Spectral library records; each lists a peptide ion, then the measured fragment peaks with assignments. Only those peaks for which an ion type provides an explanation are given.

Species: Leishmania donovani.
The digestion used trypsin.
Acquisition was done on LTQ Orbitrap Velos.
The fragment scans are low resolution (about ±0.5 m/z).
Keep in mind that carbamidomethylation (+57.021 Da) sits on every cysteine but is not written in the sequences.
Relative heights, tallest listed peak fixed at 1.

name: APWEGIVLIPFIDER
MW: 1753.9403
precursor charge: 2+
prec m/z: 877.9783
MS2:
m=355.23;h=0.07 <b3>
m=484.20;h=0.05 <b4>
m=654.39;h=0.18 <b6>
m=776.42;h=1.00 <y6>
m=842.54;h=0.11 <y14(2+)>
m=889.53;h=0.33 <y7>
m=979.56;h=0.49 <b9>
m=1002.68;h=0.45 <y8>
m=1003.59;h=0.07 <y8 M+1>
m=1101.62;h=0.12 <y9>
m=1271.84;h=0.24 <y11>
m=1400.80;h=0.16 <y12>
How sure: 0.99